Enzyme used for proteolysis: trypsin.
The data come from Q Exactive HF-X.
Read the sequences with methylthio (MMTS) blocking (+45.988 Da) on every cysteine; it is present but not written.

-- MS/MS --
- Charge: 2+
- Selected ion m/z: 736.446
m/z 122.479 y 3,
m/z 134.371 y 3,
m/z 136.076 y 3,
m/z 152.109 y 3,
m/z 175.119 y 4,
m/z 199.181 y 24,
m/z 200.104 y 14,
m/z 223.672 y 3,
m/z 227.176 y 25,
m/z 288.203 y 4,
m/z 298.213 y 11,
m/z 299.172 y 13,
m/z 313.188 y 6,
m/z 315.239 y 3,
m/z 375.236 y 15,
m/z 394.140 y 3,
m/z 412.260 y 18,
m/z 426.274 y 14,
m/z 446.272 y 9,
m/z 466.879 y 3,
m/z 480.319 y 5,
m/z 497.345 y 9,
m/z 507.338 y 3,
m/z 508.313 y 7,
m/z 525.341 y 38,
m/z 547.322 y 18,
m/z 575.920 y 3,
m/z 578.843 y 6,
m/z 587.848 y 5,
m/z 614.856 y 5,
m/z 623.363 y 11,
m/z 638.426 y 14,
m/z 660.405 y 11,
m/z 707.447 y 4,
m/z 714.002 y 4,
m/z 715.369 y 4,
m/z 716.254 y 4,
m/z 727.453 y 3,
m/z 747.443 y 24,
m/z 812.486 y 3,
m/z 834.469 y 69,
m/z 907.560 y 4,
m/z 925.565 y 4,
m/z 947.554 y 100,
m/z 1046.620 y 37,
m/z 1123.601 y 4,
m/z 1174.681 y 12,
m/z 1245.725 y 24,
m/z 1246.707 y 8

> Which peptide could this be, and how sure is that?
1. LVVQVVSSITASLR [near certain, 99%]

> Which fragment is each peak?
175.12 is y1, 288.20 is y2, 375.24 is y3, 446.27 is y4, 547.32 is y5, 660.41 is y6, 747.44 is y7, 834.47 is y8, 638.43 is b6, 812.49 is b8, 925.57 is b9, 707.45 is b7-18, 907.56 is b9-18, 426.27 is internal VVQV